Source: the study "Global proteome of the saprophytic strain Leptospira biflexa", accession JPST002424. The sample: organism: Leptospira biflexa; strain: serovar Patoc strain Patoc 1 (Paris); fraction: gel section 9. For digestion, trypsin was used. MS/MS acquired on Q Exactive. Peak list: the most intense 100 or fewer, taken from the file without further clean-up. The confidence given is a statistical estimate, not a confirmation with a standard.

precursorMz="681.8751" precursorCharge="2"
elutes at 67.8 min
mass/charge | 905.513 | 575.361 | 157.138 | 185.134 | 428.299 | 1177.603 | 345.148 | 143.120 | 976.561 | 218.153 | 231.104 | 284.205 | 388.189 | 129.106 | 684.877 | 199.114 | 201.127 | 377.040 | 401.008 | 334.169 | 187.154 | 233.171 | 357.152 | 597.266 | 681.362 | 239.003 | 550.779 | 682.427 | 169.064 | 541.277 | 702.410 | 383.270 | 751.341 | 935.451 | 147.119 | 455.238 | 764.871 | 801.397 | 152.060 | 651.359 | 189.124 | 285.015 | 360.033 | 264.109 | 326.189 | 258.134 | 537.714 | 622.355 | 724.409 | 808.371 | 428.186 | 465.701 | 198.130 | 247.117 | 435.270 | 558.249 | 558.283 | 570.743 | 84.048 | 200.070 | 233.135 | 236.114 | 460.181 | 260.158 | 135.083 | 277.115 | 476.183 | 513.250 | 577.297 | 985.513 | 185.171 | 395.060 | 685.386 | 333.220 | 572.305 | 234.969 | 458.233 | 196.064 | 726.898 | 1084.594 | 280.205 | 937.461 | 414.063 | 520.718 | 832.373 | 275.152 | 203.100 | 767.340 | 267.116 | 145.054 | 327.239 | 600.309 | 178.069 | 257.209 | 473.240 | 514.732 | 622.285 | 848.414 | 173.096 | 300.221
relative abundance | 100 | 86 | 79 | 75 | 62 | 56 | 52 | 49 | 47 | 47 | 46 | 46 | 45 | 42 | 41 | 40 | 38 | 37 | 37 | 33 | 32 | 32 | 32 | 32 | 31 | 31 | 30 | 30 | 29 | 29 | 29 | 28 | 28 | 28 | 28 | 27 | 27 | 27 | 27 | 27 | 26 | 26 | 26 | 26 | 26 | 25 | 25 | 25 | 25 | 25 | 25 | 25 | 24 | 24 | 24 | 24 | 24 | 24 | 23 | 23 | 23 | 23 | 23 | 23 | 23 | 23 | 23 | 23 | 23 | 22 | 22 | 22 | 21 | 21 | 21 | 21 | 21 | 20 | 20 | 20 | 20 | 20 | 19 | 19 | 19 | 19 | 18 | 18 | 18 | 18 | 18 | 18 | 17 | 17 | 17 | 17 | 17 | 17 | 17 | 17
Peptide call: ALSDATTQFPLAK
Reliability: almost certain, 99%
Chemical formula: C61H99N15O20
Measured neutral mass: 1361.736 Da
Order not fixed by the main ion series: A1-L2, S3-D4, T6-Q8, P10-L11
Fragment ions: 147.119 is y1, 218.153 is y2, 428.299 is y4, 575.361 is y5, 905.513 is y8, 976.561 is y9, 185.134 is b2, 458.233 is b5, 935.451 is b9, 129.106 is y1-H2O, 201.127 is y2-NH3, 541.277 is b6-H2O, 157.138 is a2, 84.048 is Q-NH3 immonium